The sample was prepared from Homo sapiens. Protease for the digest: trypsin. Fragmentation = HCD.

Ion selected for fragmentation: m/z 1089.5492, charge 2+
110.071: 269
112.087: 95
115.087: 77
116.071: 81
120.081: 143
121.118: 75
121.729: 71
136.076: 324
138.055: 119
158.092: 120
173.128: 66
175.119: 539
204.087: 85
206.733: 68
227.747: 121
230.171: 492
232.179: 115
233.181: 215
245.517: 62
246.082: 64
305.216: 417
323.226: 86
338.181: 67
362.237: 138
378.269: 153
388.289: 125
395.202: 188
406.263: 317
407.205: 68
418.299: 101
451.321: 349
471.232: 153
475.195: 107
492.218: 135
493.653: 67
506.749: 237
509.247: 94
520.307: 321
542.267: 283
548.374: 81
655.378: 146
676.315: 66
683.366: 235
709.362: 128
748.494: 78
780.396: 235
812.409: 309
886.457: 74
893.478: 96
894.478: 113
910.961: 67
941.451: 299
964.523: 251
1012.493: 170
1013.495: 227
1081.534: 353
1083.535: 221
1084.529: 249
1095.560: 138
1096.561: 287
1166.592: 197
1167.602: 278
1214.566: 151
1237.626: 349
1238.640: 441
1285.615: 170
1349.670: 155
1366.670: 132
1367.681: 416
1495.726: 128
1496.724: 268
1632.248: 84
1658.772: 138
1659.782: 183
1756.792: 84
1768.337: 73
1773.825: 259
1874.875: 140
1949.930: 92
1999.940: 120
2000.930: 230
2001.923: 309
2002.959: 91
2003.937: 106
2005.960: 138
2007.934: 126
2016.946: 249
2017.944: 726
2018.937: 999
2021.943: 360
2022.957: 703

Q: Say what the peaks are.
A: 112.087 is imm R-NH3 | 136.076 is imm Y | 158.092 is y1-NH3 | 175.119 is y1 | 305.216 is intact tag | 338.181 is y2 | 378.269 is a1 | 395.202 is y3 | 406.263 is b1 | 492.218 is y4-NH3 | 509.247 is y4 | 520.307 is b2 | 655.378 is a3 | 683.366 is b3 | 709.362 is y6 | 780.396 is y7 | 812.409 is b4 | 893.478 is y8 | 941.451 is b5 | 964.523 is y9 | 1012.493 is b6 | 1083.535 is b7 | 1084.529 is b7 M+1 | 1095.560 is y10 | 1166.592 is y11 | 1167.602 is y11 M+1 | 1214.566 is b8 | 1237.626 is y12 | 1238.640 is y12 M+1 | 1285.615 is b9 | 1349.670 is y13-NH3 | 1366.670 is y13 | 1495.726 is y14 | 1658.772 is y15 | 1659.782 is y15 M+1 | 2003.937 is b16

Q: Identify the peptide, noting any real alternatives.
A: [TMTpro]-TNYEEAAMAIASLNGYR
Conf.: high, 99%